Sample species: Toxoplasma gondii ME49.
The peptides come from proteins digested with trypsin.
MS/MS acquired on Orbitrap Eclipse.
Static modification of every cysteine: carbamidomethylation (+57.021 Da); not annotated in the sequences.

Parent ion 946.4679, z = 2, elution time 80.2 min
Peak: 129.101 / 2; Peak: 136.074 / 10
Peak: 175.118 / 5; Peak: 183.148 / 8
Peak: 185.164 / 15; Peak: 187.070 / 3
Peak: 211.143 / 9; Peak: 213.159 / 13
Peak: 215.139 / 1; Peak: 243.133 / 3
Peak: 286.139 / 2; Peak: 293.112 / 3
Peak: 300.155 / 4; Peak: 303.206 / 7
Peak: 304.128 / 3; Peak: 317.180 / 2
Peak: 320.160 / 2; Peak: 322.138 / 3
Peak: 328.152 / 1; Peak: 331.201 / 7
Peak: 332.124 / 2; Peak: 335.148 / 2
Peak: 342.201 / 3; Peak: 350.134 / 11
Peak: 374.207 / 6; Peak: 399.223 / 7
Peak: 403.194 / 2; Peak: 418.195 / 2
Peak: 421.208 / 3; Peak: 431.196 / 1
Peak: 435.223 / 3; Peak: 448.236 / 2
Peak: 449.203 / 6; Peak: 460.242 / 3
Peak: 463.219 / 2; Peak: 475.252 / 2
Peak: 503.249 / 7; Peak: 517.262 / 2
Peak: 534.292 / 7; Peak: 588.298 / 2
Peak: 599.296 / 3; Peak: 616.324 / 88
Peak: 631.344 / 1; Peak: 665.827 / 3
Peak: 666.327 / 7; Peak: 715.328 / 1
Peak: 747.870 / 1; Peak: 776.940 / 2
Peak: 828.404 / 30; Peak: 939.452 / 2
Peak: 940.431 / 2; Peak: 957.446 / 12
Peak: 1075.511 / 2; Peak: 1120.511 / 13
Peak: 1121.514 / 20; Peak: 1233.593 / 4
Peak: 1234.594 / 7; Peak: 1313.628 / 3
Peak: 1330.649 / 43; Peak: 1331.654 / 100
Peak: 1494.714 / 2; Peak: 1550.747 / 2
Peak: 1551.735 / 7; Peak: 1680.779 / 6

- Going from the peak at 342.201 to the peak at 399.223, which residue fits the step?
  Gap 57.022: glycine (G), residue mass 57.021.

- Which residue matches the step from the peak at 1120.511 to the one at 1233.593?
  The residue matching the gap of 113.082 is leucine or isoleucine (L/I), residue mass 113.084.

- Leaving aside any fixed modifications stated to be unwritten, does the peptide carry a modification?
  No modifications to list.

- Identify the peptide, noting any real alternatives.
  VIEGYPLYEPDPALCR
Confidence in the match: very strong

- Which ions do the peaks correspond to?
  136.07 -> imm(Y), 175.12 -> y1+, 183.15 -> int. PL-CO, 185.16 -> a2+, 187.07 -> int. EG, 211.14 -> int. PL, 213.16 -> b2+, 215.14 -> int. IE-CO, 243.13 -> int. IE, 293.11 -> int. YE, 300.16 -> int. IEG, 332.12 -> int. EGY-H2O, 335.15 -> y2+, 342.20 -> b3+, 350.13 -> int. EGY, 374.21 -> int. YPL, 399.22 -> b4+, 448.24 -> y3+, 463.22 -> int. IEGY, 503.25 -> int. PLYE, 599.30 -> y5-NH3+, 616.32 -> y5+, 665.83 -> y11++, 715.33 -> int. PLYEPD, 828.40 -> y7+, 940.43 -> y8-NH3+, 957.45 -> y8+, 1120.51 -> y9+, 1233.59 -> y10+, 1313.63 -> y11-NH3+, 1330.65 -> y11+, 1550.75 -> y13+

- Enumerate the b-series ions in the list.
  b2, b3 and b4.